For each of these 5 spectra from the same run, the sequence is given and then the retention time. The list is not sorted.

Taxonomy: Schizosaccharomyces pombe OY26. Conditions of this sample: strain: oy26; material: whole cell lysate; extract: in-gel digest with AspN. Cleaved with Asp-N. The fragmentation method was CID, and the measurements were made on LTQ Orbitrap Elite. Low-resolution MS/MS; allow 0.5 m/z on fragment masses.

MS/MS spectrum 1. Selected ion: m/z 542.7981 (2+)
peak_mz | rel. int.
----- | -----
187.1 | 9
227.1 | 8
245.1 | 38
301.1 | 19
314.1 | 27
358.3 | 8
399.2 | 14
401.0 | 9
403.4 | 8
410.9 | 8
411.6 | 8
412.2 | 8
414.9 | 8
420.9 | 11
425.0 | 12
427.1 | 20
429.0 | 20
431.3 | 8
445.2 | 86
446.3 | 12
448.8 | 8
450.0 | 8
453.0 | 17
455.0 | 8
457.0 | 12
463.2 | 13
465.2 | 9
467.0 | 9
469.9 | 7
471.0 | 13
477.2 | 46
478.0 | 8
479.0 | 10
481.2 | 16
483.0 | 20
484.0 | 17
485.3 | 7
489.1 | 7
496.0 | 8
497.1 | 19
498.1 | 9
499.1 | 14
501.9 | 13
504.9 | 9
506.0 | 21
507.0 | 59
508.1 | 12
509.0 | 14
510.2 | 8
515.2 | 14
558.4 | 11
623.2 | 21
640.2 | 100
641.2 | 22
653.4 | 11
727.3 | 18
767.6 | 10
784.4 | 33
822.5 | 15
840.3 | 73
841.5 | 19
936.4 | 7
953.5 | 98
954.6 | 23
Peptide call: DANPELSLLL - 0.99
Matched peaks:
y2 245.1
y3 358.3
y4 445.2
y5 558.4
y7 784.4
b2 187.1
b3 301.1
b6 640.2
b7 727.3
b8 840.3
b9 953.5
y2-H2O 227.1
b5-H2O 509.0
b6-NH3 623.2
b9-NH3 936.4
a5 499.1
y4 M+1 446.3
b6 M+1 641.2
b9 M+1 954.6
RT: 124.4 min

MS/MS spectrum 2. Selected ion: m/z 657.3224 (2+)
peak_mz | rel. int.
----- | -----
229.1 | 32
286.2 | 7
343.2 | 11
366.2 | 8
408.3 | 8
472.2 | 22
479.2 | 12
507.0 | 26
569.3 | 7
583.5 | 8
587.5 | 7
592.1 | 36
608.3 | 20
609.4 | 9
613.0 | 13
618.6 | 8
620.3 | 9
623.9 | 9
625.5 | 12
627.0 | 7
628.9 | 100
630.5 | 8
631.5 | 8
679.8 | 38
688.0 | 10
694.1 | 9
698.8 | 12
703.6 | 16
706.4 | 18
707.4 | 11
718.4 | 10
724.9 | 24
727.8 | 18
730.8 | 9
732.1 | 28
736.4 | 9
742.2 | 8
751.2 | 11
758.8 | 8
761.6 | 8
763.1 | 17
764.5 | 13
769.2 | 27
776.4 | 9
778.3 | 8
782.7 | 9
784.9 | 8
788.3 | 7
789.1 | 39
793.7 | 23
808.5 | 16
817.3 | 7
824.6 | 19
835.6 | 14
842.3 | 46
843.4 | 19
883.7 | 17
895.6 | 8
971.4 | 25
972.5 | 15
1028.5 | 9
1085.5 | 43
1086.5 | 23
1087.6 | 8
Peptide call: DHLIEAYEGGPI - 0.99
Matched peaks:
y2 229.1
y3 286.2
y4 343.2
y5 472.2
y7 706.4
b3 366.2
b4 479.2
b5 608.3
b7 842.3
b8 971.4
b9 1028.5
b10 1085.5
b11 2+ 592.1
y8-H2O 817.3
b5 M+1 609.4
b7 M+1 843.4
b8 M+1 972.5
b10 M+1 1086.5
RT: 84.6 min

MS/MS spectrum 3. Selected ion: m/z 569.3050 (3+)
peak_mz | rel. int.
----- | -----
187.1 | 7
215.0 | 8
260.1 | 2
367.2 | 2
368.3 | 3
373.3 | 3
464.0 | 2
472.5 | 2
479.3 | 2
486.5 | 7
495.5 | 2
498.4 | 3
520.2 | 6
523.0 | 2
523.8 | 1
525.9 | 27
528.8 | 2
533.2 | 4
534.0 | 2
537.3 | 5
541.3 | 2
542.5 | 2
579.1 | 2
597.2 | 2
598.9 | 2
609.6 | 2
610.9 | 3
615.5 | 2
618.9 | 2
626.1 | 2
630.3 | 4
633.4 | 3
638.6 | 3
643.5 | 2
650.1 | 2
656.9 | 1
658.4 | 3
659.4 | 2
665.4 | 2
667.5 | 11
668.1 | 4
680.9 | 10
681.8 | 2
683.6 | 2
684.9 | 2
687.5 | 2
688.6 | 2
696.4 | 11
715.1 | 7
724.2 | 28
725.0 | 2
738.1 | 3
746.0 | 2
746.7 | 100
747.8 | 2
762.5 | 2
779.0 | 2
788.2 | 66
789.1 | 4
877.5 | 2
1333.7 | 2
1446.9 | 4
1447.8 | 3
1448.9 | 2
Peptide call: DVTDQKAADEFLLKL - 0.99
Matched peaks:
y3 373.3
y4 486.5
y5 633.4
y6 762.5
y7 877.5
y11 2+ 638.6
y12 2+ 696.4
y13 2+ 746.7
b2 215.0
b10 2+ 537.3
b11 2+ 610.9
b12 2+ 667.5
b13 1446.9
b13 2+ 724.2
b14 2+ 788.2
b14 3+ 525.9
y5-H2O 615.5
b12-H2O 2+ 658.4
b14-H2O 2+ 779.0
b13 M+1 1447.8
RT: 97.8 min

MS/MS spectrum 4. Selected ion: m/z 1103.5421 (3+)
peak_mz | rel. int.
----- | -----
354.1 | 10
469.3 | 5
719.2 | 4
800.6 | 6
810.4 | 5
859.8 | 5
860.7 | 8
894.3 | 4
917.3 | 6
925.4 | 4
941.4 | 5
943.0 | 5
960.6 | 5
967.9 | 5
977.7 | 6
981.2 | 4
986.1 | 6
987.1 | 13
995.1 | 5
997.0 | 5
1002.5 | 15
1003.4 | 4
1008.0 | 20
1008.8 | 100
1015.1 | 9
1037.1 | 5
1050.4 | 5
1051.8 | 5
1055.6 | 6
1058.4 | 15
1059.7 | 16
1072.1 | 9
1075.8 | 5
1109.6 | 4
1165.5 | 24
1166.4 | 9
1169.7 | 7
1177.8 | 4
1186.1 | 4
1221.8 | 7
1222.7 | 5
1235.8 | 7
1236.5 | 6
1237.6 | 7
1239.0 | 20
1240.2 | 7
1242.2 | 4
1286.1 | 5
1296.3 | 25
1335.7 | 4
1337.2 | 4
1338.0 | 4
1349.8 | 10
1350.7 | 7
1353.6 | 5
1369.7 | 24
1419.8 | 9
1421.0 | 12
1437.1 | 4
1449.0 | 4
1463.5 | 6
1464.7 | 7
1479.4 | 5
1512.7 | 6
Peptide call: DGNPSTM(+15.99)NFLTSPVIVAAKIFSSDLAFDPTH - 0.99
Matched peaks:
y3 354.1
y4 469.3
y9 1002.5
y11 1236.5
y12 1349.8
y15 2+ 810.4
y20 2+ 1058.4
y22 2+ 1165.5
y23 2+ 1239.0
y25 2+ 1369.7
y26 2+ 1419.8
y27 2+ 1463.5
b7 719.2
b20 2+ 1037.1
b27 2+ 1421.0
y30-H2O 3+ or y30-NH3 3+ 1059.7
y9 M+1 1003.4
y12 M+1 1350.7
RT: 131.5 min

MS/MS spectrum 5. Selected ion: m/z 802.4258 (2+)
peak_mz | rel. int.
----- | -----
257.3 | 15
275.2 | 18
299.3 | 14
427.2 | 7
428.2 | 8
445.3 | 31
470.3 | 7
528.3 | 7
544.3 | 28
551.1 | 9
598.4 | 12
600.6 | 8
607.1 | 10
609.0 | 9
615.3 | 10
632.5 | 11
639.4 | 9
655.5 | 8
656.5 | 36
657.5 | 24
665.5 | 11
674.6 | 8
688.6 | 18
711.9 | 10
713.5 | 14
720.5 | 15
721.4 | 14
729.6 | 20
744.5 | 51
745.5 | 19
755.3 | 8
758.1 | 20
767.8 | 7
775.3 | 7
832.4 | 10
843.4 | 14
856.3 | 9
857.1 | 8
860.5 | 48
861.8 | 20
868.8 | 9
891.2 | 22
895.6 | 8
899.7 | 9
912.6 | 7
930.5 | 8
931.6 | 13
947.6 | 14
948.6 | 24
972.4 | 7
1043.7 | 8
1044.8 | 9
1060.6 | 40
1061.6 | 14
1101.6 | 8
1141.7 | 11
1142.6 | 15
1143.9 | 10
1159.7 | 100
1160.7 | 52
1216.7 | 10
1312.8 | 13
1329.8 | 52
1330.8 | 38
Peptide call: DLGKNQGFSLVGIQGA - 0.99
Matched peaks:
y3 275.2
y5 445.3
y6 544.3
y7 657.5
y8 744.5
y10 948.6
y14 2+ 688.6
b5 528.3
b6 656.5
b7 713.5
b8 860.5
b9 947.6
b10 1060.6
b11 1159.7
b12 1216.7
b12 2+ 609.0
b13 1329.8
b13 2+ 665.5
b14 2+ 729.6
b15 2+ 758.1
y3-H2O 257.3
y5-H2O 427.2
y5-NH3 428.2
y10-NH3 931.6
b8-NH3 843.4
b11-H2O 1141.7
b11-NH3 1142.6
b13-NH3 1312.8
y7-H2O or b6-NH3 639.4
b9-NH3 or y10-H2O 930.5
y8 M+1 745.5
b10 M+1 1061.6
b11 M+1 1160.7
b13 M+1 1330.8
RT: 94.4 min